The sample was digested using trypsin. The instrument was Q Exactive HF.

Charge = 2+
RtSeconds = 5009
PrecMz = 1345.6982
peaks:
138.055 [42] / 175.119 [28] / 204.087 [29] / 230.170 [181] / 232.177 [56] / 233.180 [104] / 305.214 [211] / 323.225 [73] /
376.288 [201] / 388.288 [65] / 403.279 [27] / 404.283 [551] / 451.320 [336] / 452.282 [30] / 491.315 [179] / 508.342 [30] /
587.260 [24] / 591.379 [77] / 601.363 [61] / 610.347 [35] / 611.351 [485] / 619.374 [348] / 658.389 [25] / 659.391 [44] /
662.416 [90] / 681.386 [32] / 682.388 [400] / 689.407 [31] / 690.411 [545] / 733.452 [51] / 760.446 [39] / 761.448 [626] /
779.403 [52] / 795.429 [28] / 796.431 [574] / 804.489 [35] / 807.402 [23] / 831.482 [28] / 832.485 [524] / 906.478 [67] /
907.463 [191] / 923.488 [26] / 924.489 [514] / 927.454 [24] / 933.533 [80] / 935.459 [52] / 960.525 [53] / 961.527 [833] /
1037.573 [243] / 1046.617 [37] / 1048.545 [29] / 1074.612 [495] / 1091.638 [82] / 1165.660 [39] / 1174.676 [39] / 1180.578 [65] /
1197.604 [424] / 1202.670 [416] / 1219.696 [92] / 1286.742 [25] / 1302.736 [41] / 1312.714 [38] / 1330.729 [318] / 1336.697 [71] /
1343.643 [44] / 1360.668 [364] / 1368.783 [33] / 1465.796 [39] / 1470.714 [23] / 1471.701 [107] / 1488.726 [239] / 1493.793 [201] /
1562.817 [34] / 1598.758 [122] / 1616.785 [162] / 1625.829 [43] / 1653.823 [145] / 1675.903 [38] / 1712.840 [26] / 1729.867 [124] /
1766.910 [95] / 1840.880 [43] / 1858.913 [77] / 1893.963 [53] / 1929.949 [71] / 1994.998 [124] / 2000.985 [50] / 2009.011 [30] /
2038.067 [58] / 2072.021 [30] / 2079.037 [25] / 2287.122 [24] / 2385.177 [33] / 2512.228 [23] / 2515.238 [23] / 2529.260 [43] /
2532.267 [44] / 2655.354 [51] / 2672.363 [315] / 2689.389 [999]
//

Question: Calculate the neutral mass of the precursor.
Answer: The value is 2689.382 Da, the product of (m/z − 1.00728) and 2.

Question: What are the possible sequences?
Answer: [+304.2071]-VSQAAAELQQYC[+57.0215]IQNAC[+57.0215]K[+304.2071]
Confidence: very strong, 99%
Not ruled out: none found

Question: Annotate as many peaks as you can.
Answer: {"y1": 451.320, "y2": 611.351, "y3": 682.388, "y4": 796.431, "y5": 924.489, "y6": 1037.573, "y7": 1197.604, "y8": 1360.668, "y9": 1488.726, "y10": 1616.785, "y11": 1729.867, "y12": 1858.913, "y13": 1929.949, "y14": 2000.985, "y15": 2072.021, "y17": 2287.122, "b1": 404.283, "b2": 491.315, "b3": 619.374, "b4": 690.411, "b5": 761.448, "b6": 832.485, "b7": 961.527, "b8": 1074.612, "b9": 1202.670, "b10": 1330.729, "b11": 1493.793, "b12": 1653.823, "b13": 1766.910, "b15": 2009.011, "y4-NH3": 779.403, "y5-NH3": 907.463, "y7-NH3": 1180.578, "y8-NH3": 1343.643, "y9-NH3": 1471.701, "y11-NH3": 1712.840, "b3-H2O": 601.363, "b10-H2O": 1312.714, "a1": 376.288, "a3": 591.379, "a4": 662.416, "a5": 733.452, "a6": 804.489, "a7": 933.533, "a8": 1046.617, "a9": 1174.676, "a10": 1302.736, "a11": 1465.796, "a12": 1625.829, "p-H2O²⁺": 1336.697, "intact tag": 305.214}

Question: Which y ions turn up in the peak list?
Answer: y1, y2, y3, y4, y5, y6, y7, y8, y9, y10, y11, y12, y13, y14, y15 and y17.

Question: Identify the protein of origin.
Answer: Guanine nucleotide binding protein gamma 10 subunit (O35358), residues 1 to 18; the same sequence is also encoded elsewhere (other genes: 1).

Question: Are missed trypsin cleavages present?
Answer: Count: 0.